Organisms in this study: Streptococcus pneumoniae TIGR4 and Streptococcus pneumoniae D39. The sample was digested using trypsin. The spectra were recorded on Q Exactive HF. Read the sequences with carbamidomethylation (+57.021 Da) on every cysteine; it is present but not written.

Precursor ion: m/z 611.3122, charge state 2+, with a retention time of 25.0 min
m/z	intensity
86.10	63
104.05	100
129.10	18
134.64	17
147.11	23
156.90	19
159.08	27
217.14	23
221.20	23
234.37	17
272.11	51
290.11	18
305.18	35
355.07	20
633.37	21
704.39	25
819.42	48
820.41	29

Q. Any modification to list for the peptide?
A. Negative.

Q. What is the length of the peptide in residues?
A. The peptide has 12 residues.

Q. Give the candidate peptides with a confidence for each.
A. GTMLDASQIASK - 99%

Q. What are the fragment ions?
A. 86.10: imm. L/I | 104.05: imm. M | 129.10: y_1-H2O | 147.11: y_1 | 159.08: b_2 | 272.11: b_3-H2O | 290.11: b_3 | 305.18: y_3 | 633.37: y_6 | 704.39: y_7 | 819.42: y_8

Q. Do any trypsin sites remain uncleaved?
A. No site was missed.